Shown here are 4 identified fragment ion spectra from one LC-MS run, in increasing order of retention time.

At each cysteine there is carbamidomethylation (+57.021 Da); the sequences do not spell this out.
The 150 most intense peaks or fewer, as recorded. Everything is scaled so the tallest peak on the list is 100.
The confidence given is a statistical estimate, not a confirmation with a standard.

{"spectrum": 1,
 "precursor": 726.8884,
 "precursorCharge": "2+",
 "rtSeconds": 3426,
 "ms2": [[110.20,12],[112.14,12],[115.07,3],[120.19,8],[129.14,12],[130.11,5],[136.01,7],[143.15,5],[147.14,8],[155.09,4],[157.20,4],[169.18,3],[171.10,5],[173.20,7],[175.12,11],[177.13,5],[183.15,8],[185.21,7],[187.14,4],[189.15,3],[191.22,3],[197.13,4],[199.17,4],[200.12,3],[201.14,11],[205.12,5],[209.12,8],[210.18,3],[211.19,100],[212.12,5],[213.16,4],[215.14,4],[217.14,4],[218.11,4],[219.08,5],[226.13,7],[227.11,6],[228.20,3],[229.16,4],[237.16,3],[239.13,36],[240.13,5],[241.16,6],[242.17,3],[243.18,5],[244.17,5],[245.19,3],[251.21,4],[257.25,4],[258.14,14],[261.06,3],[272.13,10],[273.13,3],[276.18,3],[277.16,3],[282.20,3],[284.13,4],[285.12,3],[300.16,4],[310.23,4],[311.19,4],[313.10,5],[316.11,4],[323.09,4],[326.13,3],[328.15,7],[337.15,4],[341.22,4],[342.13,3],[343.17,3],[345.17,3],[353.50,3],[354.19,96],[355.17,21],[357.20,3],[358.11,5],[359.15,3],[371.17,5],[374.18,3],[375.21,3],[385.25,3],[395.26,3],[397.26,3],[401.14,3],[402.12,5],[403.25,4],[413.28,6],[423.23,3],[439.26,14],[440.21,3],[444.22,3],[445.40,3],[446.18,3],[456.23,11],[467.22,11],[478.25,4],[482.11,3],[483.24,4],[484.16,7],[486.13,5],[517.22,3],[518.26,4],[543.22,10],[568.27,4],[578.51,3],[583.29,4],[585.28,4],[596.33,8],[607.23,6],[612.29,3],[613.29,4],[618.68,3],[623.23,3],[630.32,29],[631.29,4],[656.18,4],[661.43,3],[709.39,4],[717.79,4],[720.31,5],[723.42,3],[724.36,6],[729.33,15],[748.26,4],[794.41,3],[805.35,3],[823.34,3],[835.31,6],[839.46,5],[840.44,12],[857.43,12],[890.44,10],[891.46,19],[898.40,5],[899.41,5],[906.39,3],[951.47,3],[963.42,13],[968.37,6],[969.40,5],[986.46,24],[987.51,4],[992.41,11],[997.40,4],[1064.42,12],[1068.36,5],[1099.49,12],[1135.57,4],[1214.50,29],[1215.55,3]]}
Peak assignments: 211.19 is a2; 354.19 is b3; 239.13 is b2; 1214.50 is y11; 630.32 is y6; 986.46 is y9; 355.17 is y3; 729.33 is y7; 439.26 is a4; 110.20 is imm. H; 857.43 is y8; 129.14 is y1-H2O; 840.44 is y8-NH3; 112.14 is a1; 1099.49 is y10; 456.23 is y4; 467.22 is b4; 201.14 is y2-NH3; 543.22 is y5; 147.14 is y1; 596.33 is b5; 724.36 is b6; 218.11 is y2; 987.51 is y9 13C; 997.40 is b9; 613.29 is y6-NH3; 631.29 is y6 13C; 568.27 is a5; 1215.55 is y11 13C; 326.13 is a3; 612.29 is y6-H2O; 823.34 is b7
Best candidate: [Delta:H(2)C(2)]-LVDIEQVSSTHAK
Posterior probability: 90%
Could also be: nothing close

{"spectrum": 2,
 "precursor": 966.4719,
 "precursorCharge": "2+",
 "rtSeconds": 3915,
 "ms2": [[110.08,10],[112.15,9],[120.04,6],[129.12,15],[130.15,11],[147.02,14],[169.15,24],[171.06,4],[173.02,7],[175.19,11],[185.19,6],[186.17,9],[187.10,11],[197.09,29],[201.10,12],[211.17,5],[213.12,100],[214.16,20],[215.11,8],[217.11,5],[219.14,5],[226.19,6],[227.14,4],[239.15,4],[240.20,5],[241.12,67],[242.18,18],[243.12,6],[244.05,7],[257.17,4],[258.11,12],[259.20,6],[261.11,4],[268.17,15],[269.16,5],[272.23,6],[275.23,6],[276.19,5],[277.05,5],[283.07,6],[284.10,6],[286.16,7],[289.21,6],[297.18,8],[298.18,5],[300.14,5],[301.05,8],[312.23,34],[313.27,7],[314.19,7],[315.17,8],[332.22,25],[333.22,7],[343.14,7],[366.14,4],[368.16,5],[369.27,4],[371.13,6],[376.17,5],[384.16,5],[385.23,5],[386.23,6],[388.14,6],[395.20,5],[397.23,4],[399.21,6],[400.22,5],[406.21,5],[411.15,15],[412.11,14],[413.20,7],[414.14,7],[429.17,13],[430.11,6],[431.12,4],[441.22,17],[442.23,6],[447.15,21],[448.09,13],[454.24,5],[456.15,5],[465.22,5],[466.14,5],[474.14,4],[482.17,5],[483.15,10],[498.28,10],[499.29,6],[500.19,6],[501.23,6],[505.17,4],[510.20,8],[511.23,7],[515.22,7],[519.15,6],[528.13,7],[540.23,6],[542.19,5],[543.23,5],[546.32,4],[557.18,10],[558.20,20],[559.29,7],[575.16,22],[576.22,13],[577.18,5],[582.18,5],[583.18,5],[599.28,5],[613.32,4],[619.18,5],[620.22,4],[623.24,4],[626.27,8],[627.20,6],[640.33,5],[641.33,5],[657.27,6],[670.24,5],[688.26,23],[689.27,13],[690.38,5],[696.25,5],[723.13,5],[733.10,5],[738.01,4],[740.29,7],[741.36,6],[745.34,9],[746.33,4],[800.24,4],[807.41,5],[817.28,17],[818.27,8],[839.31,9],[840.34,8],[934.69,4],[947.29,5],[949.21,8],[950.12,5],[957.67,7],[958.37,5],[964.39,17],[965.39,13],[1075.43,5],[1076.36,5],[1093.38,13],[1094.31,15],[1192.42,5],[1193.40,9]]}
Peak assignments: 213.12 is a2; 241.12 is b2; 312.23 is b3; 332.22 is y3; 688.26 is y6; 575.16 is y5; 447.15 is y4; 558.20 is y5-NH3; 964.39 is y8; 441.22 is b4; 817.28 is y7; 147.02 is y1; 965.39 is y8 13C; 1093.38 is y9; 689.27 is y6 13C; 429.17 is y4-H2O; 258.11 is y2-NH3; 498.28 is b5; 557.18 is y5-H2O; 839.31 is b8; 818.27 is y7 13C; 626.27 is b6; 559.29 is y5-NH3 13C; 740.29 is b7; 442.23 is b4 13C; 284.10 is a3; 120.04 is imm. F; 1076.36 is y9-NH3; 1192.42 is y10; 1075.43 is y9-H2O; 670.24 is y6-H2O
Best candidate: [Delta:H(2)C(2)]-TLAEGQNVEFEIQDGQK
Posterior probability: 85%
Could also be: nothing close

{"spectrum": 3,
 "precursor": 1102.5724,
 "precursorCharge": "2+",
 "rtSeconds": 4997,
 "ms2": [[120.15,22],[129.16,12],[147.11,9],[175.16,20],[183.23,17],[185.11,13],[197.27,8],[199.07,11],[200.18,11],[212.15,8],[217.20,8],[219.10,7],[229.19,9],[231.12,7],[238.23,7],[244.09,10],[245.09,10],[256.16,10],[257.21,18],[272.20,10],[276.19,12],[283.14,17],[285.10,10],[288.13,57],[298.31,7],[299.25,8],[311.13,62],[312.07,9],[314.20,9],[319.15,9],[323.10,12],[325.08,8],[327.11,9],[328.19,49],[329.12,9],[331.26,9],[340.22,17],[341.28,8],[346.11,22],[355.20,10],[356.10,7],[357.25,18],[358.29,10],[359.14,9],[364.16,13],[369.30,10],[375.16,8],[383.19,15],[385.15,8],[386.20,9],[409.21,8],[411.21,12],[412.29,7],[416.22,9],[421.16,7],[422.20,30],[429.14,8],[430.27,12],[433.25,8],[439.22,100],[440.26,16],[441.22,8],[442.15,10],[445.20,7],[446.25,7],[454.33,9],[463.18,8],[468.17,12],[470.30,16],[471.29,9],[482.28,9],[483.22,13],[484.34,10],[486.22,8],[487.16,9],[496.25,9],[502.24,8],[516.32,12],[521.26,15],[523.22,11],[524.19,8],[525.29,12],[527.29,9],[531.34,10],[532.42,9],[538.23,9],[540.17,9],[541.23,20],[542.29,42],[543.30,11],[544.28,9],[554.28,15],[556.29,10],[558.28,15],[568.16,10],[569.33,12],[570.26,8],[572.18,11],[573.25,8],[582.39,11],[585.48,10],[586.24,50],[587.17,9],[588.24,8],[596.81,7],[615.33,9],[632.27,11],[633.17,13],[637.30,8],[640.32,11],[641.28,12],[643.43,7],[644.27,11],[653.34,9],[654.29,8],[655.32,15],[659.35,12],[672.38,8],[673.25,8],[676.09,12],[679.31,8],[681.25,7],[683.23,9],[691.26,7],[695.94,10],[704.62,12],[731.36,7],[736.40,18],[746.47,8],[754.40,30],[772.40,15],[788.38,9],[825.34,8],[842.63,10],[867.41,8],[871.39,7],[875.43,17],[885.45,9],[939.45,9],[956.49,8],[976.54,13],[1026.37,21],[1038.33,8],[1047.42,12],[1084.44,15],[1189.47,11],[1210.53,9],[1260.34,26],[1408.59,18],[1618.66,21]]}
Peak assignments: 439.22 is b4; 311.13 is b3; 288.13 is y2; 586.24 is b5; 422.20 is b4-NH3; 120.15 is imm. F; 175.16 is y1; 1408.59 is y14; 283.14 is a3; 875.43 is y9 or b8-H2O; 440.26 is b4 13C; 558.28 is a5; 655.32 is a6; 976.54 is y10 or b9-H2O; 411.21 is a4; 1047.42 is y11; 516.32 is y4; 569.33 is b5-NH3; 644.27 is y6; 568.16 is b5-H2O; 556.29 is y5-NH3; 386.20 is y3-NH3; 788.38 is y8; 587.17 is b5 13C; 1210.53 is y12; 683.23 is b6; 573.25 is y5; 385.15 is y3-H2O; 596.81 is y12-H2O++; 731.36 is y7; 421.16 is b4-H2O
Best candidate: [Delta:H(2)C(2)]-VGQQFPLPTYATSGSAGLDLR
Posterior probability: 90%
Could also be: nothing close

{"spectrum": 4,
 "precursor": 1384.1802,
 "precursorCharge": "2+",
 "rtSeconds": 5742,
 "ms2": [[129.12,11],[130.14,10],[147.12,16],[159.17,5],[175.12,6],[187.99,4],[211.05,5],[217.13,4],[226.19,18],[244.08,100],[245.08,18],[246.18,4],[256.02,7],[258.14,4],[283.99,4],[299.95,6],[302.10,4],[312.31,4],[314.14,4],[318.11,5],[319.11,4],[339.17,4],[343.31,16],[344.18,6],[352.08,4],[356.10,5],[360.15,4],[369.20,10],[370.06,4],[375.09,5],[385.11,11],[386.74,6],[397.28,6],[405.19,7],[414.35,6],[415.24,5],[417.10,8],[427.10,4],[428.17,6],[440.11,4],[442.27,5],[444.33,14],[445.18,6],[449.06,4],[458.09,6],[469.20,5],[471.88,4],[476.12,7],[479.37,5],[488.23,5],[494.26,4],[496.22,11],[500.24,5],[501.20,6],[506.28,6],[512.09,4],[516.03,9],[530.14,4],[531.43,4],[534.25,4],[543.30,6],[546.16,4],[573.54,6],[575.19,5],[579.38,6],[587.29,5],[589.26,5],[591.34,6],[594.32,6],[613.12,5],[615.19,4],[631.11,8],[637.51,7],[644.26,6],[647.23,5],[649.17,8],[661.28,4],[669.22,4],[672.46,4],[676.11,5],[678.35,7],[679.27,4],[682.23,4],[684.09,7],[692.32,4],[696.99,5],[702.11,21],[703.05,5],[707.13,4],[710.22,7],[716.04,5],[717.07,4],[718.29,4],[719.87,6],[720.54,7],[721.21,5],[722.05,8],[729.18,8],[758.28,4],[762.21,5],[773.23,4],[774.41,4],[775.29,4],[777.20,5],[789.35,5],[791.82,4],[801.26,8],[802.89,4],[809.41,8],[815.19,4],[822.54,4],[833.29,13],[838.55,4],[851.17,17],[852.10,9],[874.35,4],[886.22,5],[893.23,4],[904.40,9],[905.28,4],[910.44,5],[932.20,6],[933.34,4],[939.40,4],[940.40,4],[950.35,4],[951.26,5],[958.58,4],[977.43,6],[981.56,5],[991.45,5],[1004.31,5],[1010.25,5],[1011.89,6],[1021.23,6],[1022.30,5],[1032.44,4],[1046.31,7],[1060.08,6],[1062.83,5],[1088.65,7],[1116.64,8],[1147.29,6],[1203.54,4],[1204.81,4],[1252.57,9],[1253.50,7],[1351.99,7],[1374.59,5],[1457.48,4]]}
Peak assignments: 244.08 is y2; 702.11 is b7-H2O; 226.19 is y2-H2O; 851.17 is b8; 147.12 is y1; 343.31 is y3; 444.33 is y4; 833.29 is b8-H2O; 385.11 is b4-H2O; 129.12 is y1-H2O; 1252.57 is y11; 852.10 is b8 13C; 516.03 is b5-H2O; 631.11 is b6-H2O; 729.18 is y6; 649.17 is b6; 1253.50 is y11 13C; 543.30 is y5; 318.11 is a3; 703.05 is b7-H2O 13C; 375.09 is a4; 159.17 is imm. W; 950.35 is b9; 217.13 is a2; 939.40 is y8; 534.25 is b5
Best candidate: EDTGMDAMVALSGVHPDTPLWVTVPK selected as M+1
Posterior probability: 99%
Could also be: nothing close
Organism: Salmonella phage

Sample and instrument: The sample comes from Salmonella phage SPN3US. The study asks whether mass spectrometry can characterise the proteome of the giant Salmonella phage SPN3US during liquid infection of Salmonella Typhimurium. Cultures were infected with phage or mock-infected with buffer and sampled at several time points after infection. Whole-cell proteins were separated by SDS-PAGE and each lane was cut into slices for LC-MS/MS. Sample details: material: cells; medium: M9CA medium with glucose. The peptides result from digestion with trypsin. MS used: Orbitrap Fusion Lumos. Fragments were measured at unit resolution, so match them within 0.5 m/z.